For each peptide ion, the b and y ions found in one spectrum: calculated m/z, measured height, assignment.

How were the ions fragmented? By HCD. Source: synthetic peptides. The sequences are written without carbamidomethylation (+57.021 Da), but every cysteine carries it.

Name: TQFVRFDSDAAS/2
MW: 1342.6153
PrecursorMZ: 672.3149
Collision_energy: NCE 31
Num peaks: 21
106.050 16 y(1)
177.087 29 y(2)
230.114 100 b(2)
248.124 1 y(3)
377.182 16 b(3)
447.727 3 b(7)^2
476.250 2 b(4)
491.243 2 b(8)^2
548.757 53 b(9)^2
557.762 2 y(10)^2
584.275 9 b(10)^2
632.352 10 b(5)
779.420 3 b(6)
868.380 22 y(8)
894.447 13 b(7)
967.448 8 y(9)
981.479 7 b(8)
1096.506 77 b(9)
1114.516 36 y(10)
1167.543 47 b(10)
1238.580 6 b(11)

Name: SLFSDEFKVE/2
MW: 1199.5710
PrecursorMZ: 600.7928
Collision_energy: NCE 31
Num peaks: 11
148.060 21 y(1)
201.123 81 b(2)
247.129 16 y(2)
348.192 5 b(3)
375.224 33 y(3)
522.292 26 y(4)
651.335 14 y(5)
679.293 6 b(6)
766.362 29 y(6)
853.394 100 y(7)
1000.462 50 y(8)

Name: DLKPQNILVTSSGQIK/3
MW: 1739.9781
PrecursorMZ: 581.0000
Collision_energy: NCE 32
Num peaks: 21
147.113 5 y(1)
229.118 7 b(2)
260.197 7 y(2)
348.687 16 b(6)^2
360.698 1 y(7)^2
388.255 2 y(3)
405.229 13 b(7)^2
445.277 12 y(4)
461.771 1 b(8)^2
532.309 24 y(5)
580.338 1 y(11)^2
582.325 12 b(5)
619.341 65 y(6)
696.367 78 b(6)
720.389 100 y(7)
756.941 2 y(14)^2
809.452 59 b(7)
819.457 83 y(8)
922.536 25 b(8)
932.541 38 y(9)
1021.604 4 b(9)

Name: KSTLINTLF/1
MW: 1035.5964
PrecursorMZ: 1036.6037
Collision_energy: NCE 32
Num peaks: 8
166.086 14 y(1)
216.134 12 b(2)
317.182 11 b(3)
430.266 62 b(4)
543.350 100 b(5)
657.393 35 b(6)
758.441 36 b(7)
871.525 35 b(8)

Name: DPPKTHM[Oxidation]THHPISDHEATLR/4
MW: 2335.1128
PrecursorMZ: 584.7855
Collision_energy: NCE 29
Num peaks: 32
175.119 11 y(1)
213.087 4 b(2)
275.130 2 b(7)^3
363.698 28 y(6)^2
380.200 4 y(10)^3
389.251 11 y(3)
421.212 4 y(7)^2
425.886 13 y(11)^3
460.288 52 y(4)
464.728 9 y(8)^2
471.573 2 y(12)^3
499.242 2 b(13)^3
521.270 7 y(9)^2
554.267 24 y(14)^3
569.796 100 y(10)^2
583.271 4 b(15)^3
589.330 43 y(5)
599.775 4 b(10)^2
599.953 9 y(15)^3
626.285 7 b(16)^3
633.636 2 y(16)^3
638.326 15 y(11)^2
676.341 2 b(6)
706.855 4 y(12)^2
708.685 13 y(18)^3
726.389 11 y(6)
748.359 4 b(13)^2
805.873 7 b(14)^2
841.416 4 y(7)
899.426 4 y(15)^2
928.448 11 y(8)
1138.585 15 y(10)

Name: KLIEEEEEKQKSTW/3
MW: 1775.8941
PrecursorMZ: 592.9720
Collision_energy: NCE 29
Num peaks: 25
205.097 46 y(1)
242.186 12 b(2)
306.145 25 y(2)
355.270 12 b(3)
389.216 8 y(6)^2
453.738 17 y(7)^2
484.313 4 b(4)
518.259 4 y(8)^2
521.272 12 y(4)
582.780 12 y(9)^2
613.356 8 b(5)
628.822 4 b(10)^2
647.302 17 y(10)^2
649.330 17 y(5)
692.870 8 b(11)^2
711.823 37 y(11)^2
736.386 8 b(12)^2
742.398 8 b(6)
768.365 100 y(12)^2
777.425 12 y(6)
786.909 21 b(13)^2
824.907 75 y(13)^2
871.441 12 b(7)
906.468 4 y(7)
1000.483 8 b(8)

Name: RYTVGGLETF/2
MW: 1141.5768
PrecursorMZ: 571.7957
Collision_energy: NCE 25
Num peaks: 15
166.086 46 y(1)
267.134 55 y(2)
317.669 2 b(6)^2
374.211 5 b(7)^2
396.177 4 y(3)
421.219 3 b(3)
438.732 9 b(8)^2
489.256 22 b(9)^2
520.288 11 b(4)
577.309 5 b(5)
623.304 1 y(6)
634.331 18 b(6)
747.415 43 b(7)
876.457 100 b(8)
977.505 34 b(9)

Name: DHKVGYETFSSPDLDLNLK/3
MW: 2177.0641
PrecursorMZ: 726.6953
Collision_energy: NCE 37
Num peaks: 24
147.113 29 y(1)
253.093 100 b(2)
260.197 20 y(2)
350.674 2 b(6)^2
374.240 44 y(3)
381.188 18 b(3)
415.196 4 b(7)^2
464.261 36 y(8)^2
465.719 12 b(8)^2
480.257 23 b(4)
487.324 46 y(4)
537.278 9 b(5)
582.770 2 b(10)^2
602.351 32 y(5)
700.341 11 b(6)
715.435 38 y(6)
829.384 11 b(7)
830.462 42 y(7)
927.515 65 y(8)
930.432 10 b(8)
1014.547 15 y(9)
1077.500 3 b(9)
1101.579 18 y(10)
1248.647 4 y(11)